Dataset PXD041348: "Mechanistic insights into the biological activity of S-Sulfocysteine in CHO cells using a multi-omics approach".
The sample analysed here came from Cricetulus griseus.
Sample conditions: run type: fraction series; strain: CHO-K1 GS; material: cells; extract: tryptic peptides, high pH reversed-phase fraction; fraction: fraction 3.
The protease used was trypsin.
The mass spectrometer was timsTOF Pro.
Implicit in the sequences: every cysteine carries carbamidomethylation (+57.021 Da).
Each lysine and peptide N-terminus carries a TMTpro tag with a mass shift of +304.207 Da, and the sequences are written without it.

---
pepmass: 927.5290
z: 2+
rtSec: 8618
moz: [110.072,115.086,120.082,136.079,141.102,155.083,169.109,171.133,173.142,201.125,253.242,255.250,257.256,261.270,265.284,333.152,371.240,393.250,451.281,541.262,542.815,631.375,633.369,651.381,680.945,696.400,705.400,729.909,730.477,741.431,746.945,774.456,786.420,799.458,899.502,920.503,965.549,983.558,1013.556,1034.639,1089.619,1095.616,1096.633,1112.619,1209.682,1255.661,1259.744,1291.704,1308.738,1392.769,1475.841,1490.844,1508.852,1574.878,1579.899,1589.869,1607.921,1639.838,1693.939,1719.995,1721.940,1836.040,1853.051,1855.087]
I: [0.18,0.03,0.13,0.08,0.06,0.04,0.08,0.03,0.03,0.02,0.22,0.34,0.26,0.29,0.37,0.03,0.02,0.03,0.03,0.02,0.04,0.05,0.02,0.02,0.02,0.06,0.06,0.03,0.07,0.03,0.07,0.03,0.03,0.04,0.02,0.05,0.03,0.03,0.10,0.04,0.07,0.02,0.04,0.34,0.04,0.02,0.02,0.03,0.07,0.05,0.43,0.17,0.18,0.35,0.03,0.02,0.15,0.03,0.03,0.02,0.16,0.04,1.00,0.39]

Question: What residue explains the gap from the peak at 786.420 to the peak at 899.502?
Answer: The residue matching the gap of 113.082 is leucine or isoleucine (L/I), residue mass 113.084.

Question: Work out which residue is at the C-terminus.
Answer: Residue: aspartate (D).

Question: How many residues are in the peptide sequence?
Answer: Length: 14 residues.

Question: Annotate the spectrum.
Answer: 786.420 = b4; 899.502 = b5 +L; 1013.556 = b6 +N; 1112.619 = b7 +V; 1209.682 = b8 +P; 1308.738 = b9 +V; 705.400 = b10(2+) +T; 1508.852 = b11 +V; 1607.921 = b12 +V; 1291.704 = b9-NH3; 1392.769 = b10-NH3; 696.400 = b10-H2O(2+); 1490.844 = b11-H2O; 110.072 = imm. H

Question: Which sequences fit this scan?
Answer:
  ALCHLNVPVTVVLD (0.99)

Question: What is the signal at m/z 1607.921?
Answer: That's b12 at m/z 1607.921, in other words the first 12 residues (ALCHLNVPVTVV), charge 1+.

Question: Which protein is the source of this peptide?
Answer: Translation initiation factor eIF2B subunit alpha (Eif2b1, A0A8C2MXF7), residues 167 to 180; number of other genes with the same peptide: 1.

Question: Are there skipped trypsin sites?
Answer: No.